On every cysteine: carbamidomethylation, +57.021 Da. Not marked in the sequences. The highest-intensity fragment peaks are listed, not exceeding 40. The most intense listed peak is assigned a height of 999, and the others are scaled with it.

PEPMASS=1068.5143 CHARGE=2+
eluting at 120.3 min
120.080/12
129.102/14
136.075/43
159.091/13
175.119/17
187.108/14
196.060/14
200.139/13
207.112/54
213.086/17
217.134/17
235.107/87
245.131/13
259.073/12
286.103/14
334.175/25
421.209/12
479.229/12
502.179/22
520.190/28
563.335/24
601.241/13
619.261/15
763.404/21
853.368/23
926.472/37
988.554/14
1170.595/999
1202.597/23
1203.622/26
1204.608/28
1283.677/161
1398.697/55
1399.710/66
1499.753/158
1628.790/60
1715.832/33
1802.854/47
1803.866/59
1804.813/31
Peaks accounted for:
y1: 175.119
y5: 563.335
y7: 763.404
y8: 926.472
y10: 1170.595
y11: 1283.677
y12: 1398.697
y13: 1499.753
y14: 1628.790
y15: 1715.832
y16: 1802.854
b2: 235.107
b3: 334.175
b4: 421.209
a2: 207.112
int. VS: 187.108
int. PF-CO: 217.134
int. PF: 245.131
int. PFYA: 479.229
immonium F: 120.080
immonium Y: 136.075
y12 isotope: 1399.710
y16 isotope: 1803.866
Suggested sequence: AYVSSETDIPFYAEAFGIR 99%
Formula: C99H142N22O31
Precursor error: -3.3 ppm
Bond coverage: 12 of 18

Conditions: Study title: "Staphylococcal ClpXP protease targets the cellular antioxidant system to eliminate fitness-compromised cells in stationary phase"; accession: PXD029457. The origin of the sample is Staphylococcus aureus. The study asks how Staphylococcus aureus maintains population fitness in stationary phase after growth with excess glucose, proposing that acetate-induced protein damage triggers ClpXP-dependent cell death by degrading antioxidant capacity. Proteomes of a clpP mutant and wild type were compared in stationary phase, with three biological replicates per group. Peptides were produced with trypsin as the protease. The data come from Orbitrap Fusion Lumos.